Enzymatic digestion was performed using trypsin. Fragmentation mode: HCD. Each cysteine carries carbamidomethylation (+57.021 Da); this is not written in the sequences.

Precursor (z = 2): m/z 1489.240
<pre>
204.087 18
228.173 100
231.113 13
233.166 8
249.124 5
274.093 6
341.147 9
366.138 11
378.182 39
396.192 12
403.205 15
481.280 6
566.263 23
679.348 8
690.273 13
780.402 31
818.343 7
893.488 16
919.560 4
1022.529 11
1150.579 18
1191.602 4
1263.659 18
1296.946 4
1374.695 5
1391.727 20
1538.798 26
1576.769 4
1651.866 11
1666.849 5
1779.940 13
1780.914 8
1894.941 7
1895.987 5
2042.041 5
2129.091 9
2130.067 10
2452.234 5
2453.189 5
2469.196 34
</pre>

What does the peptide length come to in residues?
The peptide has 24 residues.

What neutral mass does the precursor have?
2976.465 Da, from (m/z − 1.00728) × 2.

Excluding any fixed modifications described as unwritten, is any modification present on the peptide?
No, nothing to report.

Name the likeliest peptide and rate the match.
- FTFIPDQSFDQLFQLQEITLYNNR (0.99)

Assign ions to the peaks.
| m/z | ion |
|---|---|
| 231.11 | b(2)-H2O |
| 249.12 | b(2) |
| 341.15 | int PDQ |
| 378.18 | b(3)-H2O |
| 396.19 | b(3) |
| 403.21 | y(3) |
| 566.26 | y(4) |
| 679.35 | y(5) |
| 690.27 | int PDQSFD |
| 780.40 | y(6) |
| 893.49 | y(7) |
| 1022.53 | y(8) |
| 1150.58 | y(9) |
| 1263.66 | y(10) |
| 1374.70 | y(11)-NH3 |
| 1391.73 | y(11) |
| 1538.80 | y(12) |
| 1651.87 | y(13) |
| 1779.94 | y(14) |
| 1894.94 | y(15) |
| 2042.04 | y(16) |
| 2129.09 | y(17) |
| 2469.20 | y(20) |

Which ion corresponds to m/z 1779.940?
The ion y(14) gives the peak at m/z 1779.940; it corresponds to the last 14 residues (QLFQLQEITLYNNR), charge 1+.

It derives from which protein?
Oligodendrocyte-myelin glycoprotein (OMG, P23515), residues 203 to 226.